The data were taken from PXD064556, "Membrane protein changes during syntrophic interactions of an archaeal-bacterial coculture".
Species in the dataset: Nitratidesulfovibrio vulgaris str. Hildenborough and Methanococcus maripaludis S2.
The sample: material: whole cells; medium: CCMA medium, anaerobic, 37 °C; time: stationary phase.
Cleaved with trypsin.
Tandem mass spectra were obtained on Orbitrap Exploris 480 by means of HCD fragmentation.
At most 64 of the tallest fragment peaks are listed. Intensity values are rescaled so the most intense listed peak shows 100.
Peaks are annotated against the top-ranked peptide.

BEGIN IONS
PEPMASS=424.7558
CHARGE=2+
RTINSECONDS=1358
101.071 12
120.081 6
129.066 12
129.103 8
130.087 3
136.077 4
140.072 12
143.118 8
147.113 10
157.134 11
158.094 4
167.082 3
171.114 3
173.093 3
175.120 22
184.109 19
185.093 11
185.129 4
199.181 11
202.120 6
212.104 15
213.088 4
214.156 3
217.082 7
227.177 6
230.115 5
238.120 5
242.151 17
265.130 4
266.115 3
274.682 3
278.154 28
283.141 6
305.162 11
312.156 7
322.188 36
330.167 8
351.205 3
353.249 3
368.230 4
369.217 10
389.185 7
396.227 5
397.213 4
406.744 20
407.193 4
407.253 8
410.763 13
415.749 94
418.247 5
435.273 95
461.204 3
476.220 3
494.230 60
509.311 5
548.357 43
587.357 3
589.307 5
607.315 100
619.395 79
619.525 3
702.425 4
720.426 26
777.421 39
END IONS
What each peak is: 175.120: y1 +R, 322.188: y2 +F, 435.273: y3 +I, 548.357: y4 +I, 274.682: y4++, 619.395: y5 +A, 230.115: b2 +QT, 158.094: y1-NH3, 305.162: y2-NH3, 418.247: y3-NH3, 212.104: b2-H2O, 213.088: b2-NH3, 283.141: b3-H2O, 396.227: b4-H2O, 397.213: b4-NH3, 509.311: b5-H2O, 101.071: a1, 202.120: a2, 415.749: parent-H2O++, 157.134: internal AI-CO, 173.093: internal TA, 185.129: internal AI, 199.181: internal II-CO, 227.177: internal II, 120.081: immonium F
Plausible peptides:
* QTAIIFR (99%)
Molecular formula: C39H65N11O10
Calculated monoisotopic mass: 847.4916 Da
Explained intensity: 50%
Source protein: Long-chain-fatty-acid--CoA ligase (fadD, Q72C31)
Protein's organism: Nitratidesulfovibrio vulgaris
Likely also present: AGILSEMK (2+), giving 129.066: b2, 147.113: y1, 242.151: b3, 278.154: y2, 494.230: y4, 607.315: y5, 777.421: y7